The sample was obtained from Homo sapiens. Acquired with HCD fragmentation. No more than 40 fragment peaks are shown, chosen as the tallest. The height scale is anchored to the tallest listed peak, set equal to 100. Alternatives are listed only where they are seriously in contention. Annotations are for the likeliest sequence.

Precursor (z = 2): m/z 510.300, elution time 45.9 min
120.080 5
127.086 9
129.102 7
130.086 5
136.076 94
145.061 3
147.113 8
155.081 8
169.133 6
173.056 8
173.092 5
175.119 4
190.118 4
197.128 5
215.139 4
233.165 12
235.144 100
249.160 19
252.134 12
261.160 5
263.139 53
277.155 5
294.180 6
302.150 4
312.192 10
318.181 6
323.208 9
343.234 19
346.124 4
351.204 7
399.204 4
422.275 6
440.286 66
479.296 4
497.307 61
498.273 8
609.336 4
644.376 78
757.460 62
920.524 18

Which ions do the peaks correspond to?
147.11 y1 +K
343.23 y3 +PV
440.29 y4 +P
497.31 y5 +G
249.16 y5²⁺
644.38 y6 +F
757.46 y7 +I
920.52 y8 +Y
263.14 b2 +VY
129.10 y1-H2O
130.09 y1-NH3
422.28 y4-H2O
235.14 a2
127.09 internal GP-CO
155.08 internal GP
169.13 internal PV-CO
197.13 internal PV
233.17 internal IF-CO
252.13 internal GPP
261.16 internal IF
277.16 internal YI
294.18 internal PPV
302.15 internal FGP
318.18 internal IFG
351.20 internal GPPV
399.20 internal FGPP
120.08 F immonium
136.08 Y immonium

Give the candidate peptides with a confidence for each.
VYIFGPPVK
P(correct): 99%

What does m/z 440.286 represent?
The peak at m/z 440.286 is y4: the last 4 residues (PPVK), charge 1+.

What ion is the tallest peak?
The signal at m/z 235.144 corresponds to a2, namely the first 2 residues (VY), charge 1+, minus CO.